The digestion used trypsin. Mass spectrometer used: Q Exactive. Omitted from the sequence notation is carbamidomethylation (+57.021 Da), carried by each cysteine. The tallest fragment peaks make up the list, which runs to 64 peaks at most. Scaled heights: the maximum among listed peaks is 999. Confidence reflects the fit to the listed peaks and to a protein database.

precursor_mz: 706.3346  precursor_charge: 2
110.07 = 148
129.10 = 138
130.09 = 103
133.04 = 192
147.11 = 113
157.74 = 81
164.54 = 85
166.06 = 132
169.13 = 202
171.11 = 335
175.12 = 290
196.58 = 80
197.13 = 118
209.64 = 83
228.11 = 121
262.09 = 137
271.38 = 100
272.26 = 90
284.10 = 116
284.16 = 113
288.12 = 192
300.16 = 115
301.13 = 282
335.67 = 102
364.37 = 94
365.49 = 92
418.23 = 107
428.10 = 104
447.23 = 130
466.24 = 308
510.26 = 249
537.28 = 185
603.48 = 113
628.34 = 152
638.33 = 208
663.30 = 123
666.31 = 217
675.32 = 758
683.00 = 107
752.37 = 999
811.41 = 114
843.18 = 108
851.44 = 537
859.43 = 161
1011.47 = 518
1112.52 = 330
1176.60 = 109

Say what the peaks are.
y1 +R	175.12
y4 +GSF	466.24
y5 +A	537.28
y6 +T	638.33
y7 +N	752.37
y8 +V	851.44
y9 +C	1011.47
y10 +T	1112.52
b2 +LG	171.11
b3 +E	300.16
TC internal	262.09
GET internal	288.12
immonium C(cam)	133.04

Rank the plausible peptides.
{"LGETCVNTAGSFR": "99%"}

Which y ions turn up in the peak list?
y1, y4, y5, y6, y7, y8, y9 and y10.

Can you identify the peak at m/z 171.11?
The ion b2 gives the peak at m/z 171.11; it corresponds to the first 2 residues (LG), charge 1+.